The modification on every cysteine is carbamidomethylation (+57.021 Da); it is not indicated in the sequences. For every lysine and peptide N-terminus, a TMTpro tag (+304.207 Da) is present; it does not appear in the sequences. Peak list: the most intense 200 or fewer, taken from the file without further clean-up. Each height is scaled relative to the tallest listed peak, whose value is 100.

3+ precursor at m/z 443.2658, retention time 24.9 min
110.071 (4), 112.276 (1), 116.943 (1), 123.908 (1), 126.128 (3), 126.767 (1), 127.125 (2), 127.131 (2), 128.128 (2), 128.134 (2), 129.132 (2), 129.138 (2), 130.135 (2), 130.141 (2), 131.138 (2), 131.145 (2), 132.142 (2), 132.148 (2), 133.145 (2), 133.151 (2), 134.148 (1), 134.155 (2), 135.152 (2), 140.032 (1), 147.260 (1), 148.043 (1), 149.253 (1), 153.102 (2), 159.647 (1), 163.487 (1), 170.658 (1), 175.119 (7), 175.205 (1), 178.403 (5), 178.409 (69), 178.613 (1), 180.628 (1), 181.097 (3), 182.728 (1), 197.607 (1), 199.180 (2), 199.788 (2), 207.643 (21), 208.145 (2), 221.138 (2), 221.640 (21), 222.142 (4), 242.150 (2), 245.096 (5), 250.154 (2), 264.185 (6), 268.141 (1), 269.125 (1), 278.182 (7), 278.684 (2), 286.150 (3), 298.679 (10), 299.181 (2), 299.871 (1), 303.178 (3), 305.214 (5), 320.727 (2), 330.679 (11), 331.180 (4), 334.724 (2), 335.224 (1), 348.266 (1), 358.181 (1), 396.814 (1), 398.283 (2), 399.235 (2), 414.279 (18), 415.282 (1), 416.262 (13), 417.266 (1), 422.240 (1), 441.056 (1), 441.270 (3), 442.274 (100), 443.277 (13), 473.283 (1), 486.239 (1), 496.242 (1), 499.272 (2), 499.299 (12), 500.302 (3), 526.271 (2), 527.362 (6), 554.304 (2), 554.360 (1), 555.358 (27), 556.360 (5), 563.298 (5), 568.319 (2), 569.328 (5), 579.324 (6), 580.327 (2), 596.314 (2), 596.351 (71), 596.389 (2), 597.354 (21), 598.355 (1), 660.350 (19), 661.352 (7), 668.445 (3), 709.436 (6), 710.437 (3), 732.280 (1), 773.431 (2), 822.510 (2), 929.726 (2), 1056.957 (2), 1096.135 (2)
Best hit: HLLPM(+15.99)LQR (prob. 99%)
Modifications: oxidation on M5
Chemical formula: C53[13C]7H103N15[15N]2O14S
Calculated monoisotopic mass: 1326.7767 Da
Error: -0.8 ppm
Share of listed intensity explained: 54%
Taxon: Homo sapiens
Ions assigned: 110.071: imm. H; 126.128: tag reporter; 127.125: tag reporter; 127.131: tag reporter; 128.128: tag reporter; 128.134: tag reporter; 129.132: tag reporter; 129.138: tag reporter; 130.135: tag reporter; 130.141: tag reporter; 131.138: tag reporter; 131.145: tag reporter; 132.142: tag reporter; 132.148: tag reporter; 133.145: tag reporter; 133.151: tag reporter; 134.148: tag reporter; 134.155: tag reporter; 135.152: tag reporter; 175.119: y(1); 221.640: b(1) 2+; 222.142: b(1) 2+ isotope; 278.182: b(2) 2+; 278.684: b(2) 2+ isotope; 286.150: y(2)-NH3; 298.679: y(5)-CH4SO 2+; 299.181: y(5)-CH4SO 2+ isotope; 303.178: y(2); 305.214: cleaved tag; 330.679: y(5) 2+; 331.180: y(5) 2+ isotope; 334.724: b(3) 2+; 335.224: b(3) 2+ isotope; 358.181: int LPM(+15.99); 399.235: y(3)-NH3; 414.279: a(1); 415.282: a(1) isotope; 416.262: y(3); 417.266: y(3) isotope; 486.239: int PM(+15.99)LQ; 499.299: y(4)-CH4SO; 500.302: y(4)-CH4SO isotope; 527.362: a(2); 555.358: b(2); 556.360: b(2) isotope; 563.298: y(4); 596.351: y(5)-CH4SO; 597.354: y(5)-CH4SO isotope; 598.355: y(5)-CH4SO 2nd isotope; 660.350: y(5); 661.352: y(5) isotope; 668.445: b(3); 709.436: y(6)-CH4SO; 710.437: y(6)-CH4SO isotope; 773.431: y(6)

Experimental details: In terms of species, the sample is from Homo sapiens. Conditions of this sample: strain: HCT116; material: cell lysate; extract: soluble fraction after 48-58 °C heat gradient; multiplexed treatments: water control, O-acetyl-ADP-ribose, ADP-ribose, nicotinamide, NAD, AMP (1 mM each). Digest: trypsin. The instrument was Orbitrap Fusion Lumos, and the fragmentation method was HCD.